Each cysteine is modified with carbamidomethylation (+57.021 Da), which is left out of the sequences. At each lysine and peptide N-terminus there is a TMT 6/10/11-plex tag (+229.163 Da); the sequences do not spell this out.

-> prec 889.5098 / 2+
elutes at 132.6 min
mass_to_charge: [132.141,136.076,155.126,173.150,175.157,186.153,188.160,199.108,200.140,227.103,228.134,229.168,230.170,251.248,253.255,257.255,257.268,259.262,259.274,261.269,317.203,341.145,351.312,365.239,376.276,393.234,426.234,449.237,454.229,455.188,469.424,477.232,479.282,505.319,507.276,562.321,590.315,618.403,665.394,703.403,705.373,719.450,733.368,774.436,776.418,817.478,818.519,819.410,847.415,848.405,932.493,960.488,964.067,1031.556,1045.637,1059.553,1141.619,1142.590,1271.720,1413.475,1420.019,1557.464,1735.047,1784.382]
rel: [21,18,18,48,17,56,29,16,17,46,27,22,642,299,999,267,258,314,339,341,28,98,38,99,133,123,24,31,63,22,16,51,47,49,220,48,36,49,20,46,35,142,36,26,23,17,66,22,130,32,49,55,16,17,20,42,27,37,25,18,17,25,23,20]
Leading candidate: YNPENLVTLEK
Confidence in the match: 99%
Formula: C75[13C]8H134N16[15N]2O24 | Theoretical neutral mass: 1777.0027 Da | Intensity explained: 33% | Backbone bonds with an ion: 9 of 10 | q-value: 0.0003 | Order not shown by the fragments: P3-E4
Annotated peaks: 136.076 Y immonium, 230.170 tag ion, 341.145 NPE internal, 365.239 a1, 376.276 y1, 393.234 b1, 454.229 PENL internal, 455.188 NPEN internal, 479.282 a2, 505.319 y2, 507.276 b2, 618.403 y3, 705.373 a4, 719.450 y4, 733.368 b4, 818.519 y5, 847.415 b5, 1045.637 y7

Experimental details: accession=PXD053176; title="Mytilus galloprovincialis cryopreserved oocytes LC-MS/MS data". Species sampled: Mytilus galloprovincialis. Sample conditions: material: oocytes; multiplexed conditions: seawater control, DMSO 1.5 M, ethylene glycol 1.5 M, each cryoprotectant with flash freezing or monitored slow freezing; fraction: 4. The digest was prepared with trypsin. These spectra were measured on LTQ Orbitrap Elite.